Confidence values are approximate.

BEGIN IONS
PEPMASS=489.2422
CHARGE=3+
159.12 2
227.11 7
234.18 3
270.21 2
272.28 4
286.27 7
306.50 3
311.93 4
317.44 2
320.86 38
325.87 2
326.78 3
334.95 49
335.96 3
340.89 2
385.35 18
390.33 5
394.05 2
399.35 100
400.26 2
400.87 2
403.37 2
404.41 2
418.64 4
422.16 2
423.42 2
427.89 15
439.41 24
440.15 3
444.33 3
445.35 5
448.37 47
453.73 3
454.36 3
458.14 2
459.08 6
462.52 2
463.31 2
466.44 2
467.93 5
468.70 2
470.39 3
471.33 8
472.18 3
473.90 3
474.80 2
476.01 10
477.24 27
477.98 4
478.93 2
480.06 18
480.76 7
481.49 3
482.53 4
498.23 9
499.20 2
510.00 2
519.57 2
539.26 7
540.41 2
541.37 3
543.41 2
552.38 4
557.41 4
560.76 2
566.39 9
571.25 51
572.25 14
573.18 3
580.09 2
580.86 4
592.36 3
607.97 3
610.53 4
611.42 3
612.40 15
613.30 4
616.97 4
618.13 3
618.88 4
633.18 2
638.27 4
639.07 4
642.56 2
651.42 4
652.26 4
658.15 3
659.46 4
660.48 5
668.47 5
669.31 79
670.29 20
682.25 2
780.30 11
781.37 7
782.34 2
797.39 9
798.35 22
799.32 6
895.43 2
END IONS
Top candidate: LRDWPEGNYTSK [almost certain]
Molecular formula: C65H96N18O21
Precursor error: +3.4 ppm
Explained intensity: 60%
Bond coverage: 8 of 11
Peaks accounted for: 399.35 = b6(2+), 669.31 = y6, 571.25 = b4, 334.95 = b5(2+) or y6(2+), 448.37 = y8(2+), 439.41 = y8-H2O(2+), 798.35 = y7, 670.29 = y6+i, 385.35 = b3, 427.89 = b7(2+), 612.40 = y5, 572.25 = b4+i, 780.30 = y7-H2O or b6-NH3, 566.39 = b9(2+), 498.23 = y4, 797.39 = b6, 799.32 = y7+i, 613.30 = y5+i, 234.18 = y2, 499.20 = y4+i, 895.43 = y8

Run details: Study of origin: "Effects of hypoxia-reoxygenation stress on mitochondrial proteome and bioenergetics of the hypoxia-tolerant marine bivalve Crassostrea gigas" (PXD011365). The sample analysed here came from Magallana gigas. Sample details: material: gill mitochondria; extract: phosphoprotein-enriched mitochondrial proteins. Protease: trypsin. Fragment tolerance: 0.5 m/z.